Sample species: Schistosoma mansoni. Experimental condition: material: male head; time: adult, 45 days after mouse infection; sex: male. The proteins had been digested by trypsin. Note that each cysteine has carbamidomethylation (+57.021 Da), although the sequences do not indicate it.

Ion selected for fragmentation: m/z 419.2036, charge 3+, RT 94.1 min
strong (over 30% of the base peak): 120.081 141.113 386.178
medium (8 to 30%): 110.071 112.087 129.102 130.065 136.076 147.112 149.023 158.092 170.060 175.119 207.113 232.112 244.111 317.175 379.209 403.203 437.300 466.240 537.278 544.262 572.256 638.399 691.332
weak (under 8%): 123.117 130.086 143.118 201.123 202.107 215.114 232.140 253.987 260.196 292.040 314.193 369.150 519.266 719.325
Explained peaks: 120.081 [imm(F)], 386.178 [b4], 537.278 [y5], 466.240 [y4], 175.119 [y1], 572.256 [b5], 544.262 [a5], 691.332 [a6], 158.092 [y1-NH3], 379.209 [y3], 112.087 [imm(R-NH3)], 215.114 [y2-NH3], 719.325 [b6], 232.140 [y2], 519.266 [y5-H2O], 369.150 [b4-NH3]
Possible identities:
* RGGDWFASFGR (99%)
Formula: C57H78N18O15
Calculated mass: 1254.5894 Da
Error: -0.3 ppm
Intensity explained: 56%
Bond coverage: 7 of 10
Observed mass: 1254.589 Da
Order not fixed by the main ion series: R1-D4